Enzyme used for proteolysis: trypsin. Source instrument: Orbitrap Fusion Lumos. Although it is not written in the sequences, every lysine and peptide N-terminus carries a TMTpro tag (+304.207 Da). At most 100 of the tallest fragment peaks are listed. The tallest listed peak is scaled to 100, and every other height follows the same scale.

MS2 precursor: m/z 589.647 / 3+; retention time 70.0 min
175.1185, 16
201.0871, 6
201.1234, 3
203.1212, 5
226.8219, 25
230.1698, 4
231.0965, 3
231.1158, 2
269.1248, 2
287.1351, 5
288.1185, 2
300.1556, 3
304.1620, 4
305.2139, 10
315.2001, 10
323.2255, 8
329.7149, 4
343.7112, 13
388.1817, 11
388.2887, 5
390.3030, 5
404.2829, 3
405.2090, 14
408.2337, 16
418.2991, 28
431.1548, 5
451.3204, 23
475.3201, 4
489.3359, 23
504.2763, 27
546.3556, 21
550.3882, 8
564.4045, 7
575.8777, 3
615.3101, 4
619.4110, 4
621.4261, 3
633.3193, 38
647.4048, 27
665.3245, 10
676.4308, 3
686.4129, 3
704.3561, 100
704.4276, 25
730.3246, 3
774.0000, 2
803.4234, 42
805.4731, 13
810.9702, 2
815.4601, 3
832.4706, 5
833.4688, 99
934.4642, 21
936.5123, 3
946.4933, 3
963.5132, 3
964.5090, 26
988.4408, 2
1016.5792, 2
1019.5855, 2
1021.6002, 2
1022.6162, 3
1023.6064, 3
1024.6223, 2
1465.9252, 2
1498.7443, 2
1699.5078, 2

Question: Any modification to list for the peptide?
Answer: No modifications to list.

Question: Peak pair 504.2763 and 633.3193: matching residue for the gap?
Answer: Gap: 129.0430 | Match: glutamate (E) | Residue mass: 129.0426

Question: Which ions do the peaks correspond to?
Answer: 175.1185: y1 | 304.1620: y2 | 405.2090: y3 | 504.2763: y4 | 633.3193: y5 | 704.3561: y6 | 803.4234: y7 | 934.4642: y8 | 418.2991: b1 | 489.3359: b2 | 546.3556: b3 | 647.4048: b4 | 704.4276: b5 | 833.4688: b6 | 964.5090: b7 | 287.1351: y2-NH3 | 388.1817: y3-NH3 | 615.3101: y5-H2O | 686.4129: b5-H2O | 815.4601: b6-H2O | 946.4933: b7-H2O | 390.3030: a1 | 619.4110: a4 | 676.4308: a5 | 805.4731: a6 | 936.5123: a7 | 201.0871: internal AE | 201.1234: internal VT | 203.1212: internal MV-CO | 231.0965: internal TE | 231.1158: internal MV | 288.1185: internal TGE | 300.1556: internal VAE | 305.2139: cleaved tag

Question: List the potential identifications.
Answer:
- LAGTGEMVAEVTER	high

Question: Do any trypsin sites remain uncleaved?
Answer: None present.

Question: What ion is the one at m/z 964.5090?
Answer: The signal at m/z 964.5090 corresponds to b7, namely the first 7 residues (LAGTGEM), charge 1+.